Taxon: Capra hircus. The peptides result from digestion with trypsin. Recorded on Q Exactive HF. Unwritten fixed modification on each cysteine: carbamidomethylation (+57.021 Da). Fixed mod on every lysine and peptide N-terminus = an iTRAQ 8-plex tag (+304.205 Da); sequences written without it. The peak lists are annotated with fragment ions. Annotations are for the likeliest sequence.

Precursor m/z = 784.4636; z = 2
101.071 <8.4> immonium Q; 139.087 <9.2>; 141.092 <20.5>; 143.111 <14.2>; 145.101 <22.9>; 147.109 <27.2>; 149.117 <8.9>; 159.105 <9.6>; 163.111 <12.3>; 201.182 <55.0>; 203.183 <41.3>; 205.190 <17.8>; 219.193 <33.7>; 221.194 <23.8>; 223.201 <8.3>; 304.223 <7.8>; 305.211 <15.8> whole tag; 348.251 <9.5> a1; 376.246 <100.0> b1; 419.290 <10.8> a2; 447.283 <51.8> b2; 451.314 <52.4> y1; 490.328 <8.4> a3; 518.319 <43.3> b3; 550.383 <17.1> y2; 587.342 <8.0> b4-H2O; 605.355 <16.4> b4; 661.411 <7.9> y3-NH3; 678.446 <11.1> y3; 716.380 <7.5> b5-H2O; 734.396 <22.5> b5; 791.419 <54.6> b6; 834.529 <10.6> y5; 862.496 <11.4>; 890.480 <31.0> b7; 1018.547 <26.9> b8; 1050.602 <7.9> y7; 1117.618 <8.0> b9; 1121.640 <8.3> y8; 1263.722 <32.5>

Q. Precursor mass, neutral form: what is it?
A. 1566.913 Da, the result of (m/z minus 1.00728) times 2.

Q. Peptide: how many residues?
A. 10 amino acid residues.

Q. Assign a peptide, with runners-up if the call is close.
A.
* AAASEGVQVK (99%)

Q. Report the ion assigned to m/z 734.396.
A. Assignment for m/z 734.396: b5, i.e. the first 5 residues (AAASE), charge 1+.